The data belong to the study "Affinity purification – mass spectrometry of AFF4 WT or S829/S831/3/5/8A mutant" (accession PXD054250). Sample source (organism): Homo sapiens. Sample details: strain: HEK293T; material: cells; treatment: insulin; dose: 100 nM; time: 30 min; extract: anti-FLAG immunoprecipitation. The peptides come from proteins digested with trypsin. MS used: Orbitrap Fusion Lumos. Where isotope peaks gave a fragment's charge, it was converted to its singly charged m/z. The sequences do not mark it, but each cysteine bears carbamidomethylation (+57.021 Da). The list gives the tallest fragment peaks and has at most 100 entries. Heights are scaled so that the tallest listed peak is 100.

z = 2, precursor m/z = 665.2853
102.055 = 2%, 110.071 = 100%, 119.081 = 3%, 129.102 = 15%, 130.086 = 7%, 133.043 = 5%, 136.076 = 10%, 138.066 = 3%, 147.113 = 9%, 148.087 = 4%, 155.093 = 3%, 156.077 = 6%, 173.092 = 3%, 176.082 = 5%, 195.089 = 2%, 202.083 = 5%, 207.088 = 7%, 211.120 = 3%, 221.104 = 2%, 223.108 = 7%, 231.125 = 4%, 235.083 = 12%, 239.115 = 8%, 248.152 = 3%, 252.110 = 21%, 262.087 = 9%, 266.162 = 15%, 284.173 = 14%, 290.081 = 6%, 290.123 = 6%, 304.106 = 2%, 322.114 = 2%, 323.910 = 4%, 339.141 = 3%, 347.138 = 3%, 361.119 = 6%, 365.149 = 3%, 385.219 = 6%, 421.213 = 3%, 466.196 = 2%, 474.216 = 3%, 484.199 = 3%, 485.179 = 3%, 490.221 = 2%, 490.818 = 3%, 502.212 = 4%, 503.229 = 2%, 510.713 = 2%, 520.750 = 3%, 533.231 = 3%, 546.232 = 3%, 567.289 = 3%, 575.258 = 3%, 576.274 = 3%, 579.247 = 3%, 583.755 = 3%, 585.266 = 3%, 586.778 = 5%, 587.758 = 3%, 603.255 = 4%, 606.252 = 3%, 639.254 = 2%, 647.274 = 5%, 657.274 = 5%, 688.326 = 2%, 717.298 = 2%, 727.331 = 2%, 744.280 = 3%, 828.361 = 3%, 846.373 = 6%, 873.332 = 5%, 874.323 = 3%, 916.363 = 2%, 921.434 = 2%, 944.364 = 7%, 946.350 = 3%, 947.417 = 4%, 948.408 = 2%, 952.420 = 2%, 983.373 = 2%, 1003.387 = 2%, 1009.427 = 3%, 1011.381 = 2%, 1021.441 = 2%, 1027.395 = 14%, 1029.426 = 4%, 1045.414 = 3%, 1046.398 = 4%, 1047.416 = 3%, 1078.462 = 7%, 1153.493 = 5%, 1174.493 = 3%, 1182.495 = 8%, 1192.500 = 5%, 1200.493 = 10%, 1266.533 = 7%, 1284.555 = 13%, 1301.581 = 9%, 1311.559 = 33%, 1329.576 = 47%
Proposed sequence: HNSYTCE[Dehydrated]ATHK
Match probability: 0.85
Modifications: dehydration on E7 | Elemental formula: C55H80N18O19S | Calculated monoisotopic mass: 1328.5568 Da | Matched intensity: 43% | Cleavages seen: 10 of 10 | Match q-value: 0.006 | Observed mass: 1328.556 Da | Order taken from the database: none
Peak annotations: 110.071 -> H immonium | 252.110 -> b_2 | 129.102 -> y_1-H2O | 266.162 -> y_2-H2O | 284.173 -> y_2 | 235.083 -> b_2-NH3 | 136.076 -> Y immonium | 147.113 -> y_1 | 130.086 -> y_1-NH3 | 1078.462 -> y_9 | 385.219 -> y_3 | 133.043 -> C(cam) immonium | 1192.500 -> y_10 | 1046.398 -> b_9 | 603.255 -> b_5 | 502.212 -> b_4 | 365.149 -> internal-NSY | 1174.493 -> y_10-H2O | 575.258 -> a_5 | 567.289 -> y_5 | 339.141 -> b_3 | 874.323 -> b_7 | 485.179 -> b_4-NH3 | 587.758 -> y_10-H2O 2+ | 484.199 -> b_4-H2O | 828.361 -> y_7 | 727.331 -> y_6 | 466.196 -> internal-NSYT | 322.114 -> b_3-NH3